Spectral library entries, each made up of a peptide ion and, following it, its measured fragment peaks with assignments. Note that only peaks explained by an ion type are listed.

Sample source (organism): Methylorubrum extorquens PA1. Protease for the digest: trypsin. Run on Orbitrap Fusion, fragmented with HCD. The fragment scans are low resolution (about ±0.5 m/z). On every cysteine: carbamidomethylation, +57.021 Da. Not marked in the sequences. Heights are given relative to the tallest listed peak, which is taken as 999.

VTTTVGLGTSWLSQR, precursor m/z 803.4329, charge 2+
1104.6 / 999 (y_10)
934.6 / 676 (y_8)
385.2 / 341 (b_4-H2O)
877.7 / 291 (y_7)
776.5 / 240 (y_6)
1105.6 / 236 (y_10 isotope)
284.3 / 197 (b_3-H2O)
1047.6 / 163 (y_9)
201.2 / 158 (b_2)
935.5 / 150 (y_8 isotope)
173.2 / 132 (a_2)
689.5 / 132 (y_5)
1086.7 / 120 (y_10-H2O)
794.4 / 117 (precursor-H2O^2)
916.6 / 94 (y_8-H2O)
1048.6 / 90 (y_9 isotope)
183.1 / 86 (b_2-H2O)
474.4 / 77 (a_5)
484.2 / 72 (b_5-H2O)
1203.7 / 65 (y_11)
503.4 / 63 (y_4)
502.3 / 63 (b_5)
175.1 / 63 (y_1)
777.4 / 57 (y_6 isotope)
524.3 / 56 (y_9^2)
ID confidence: 0.99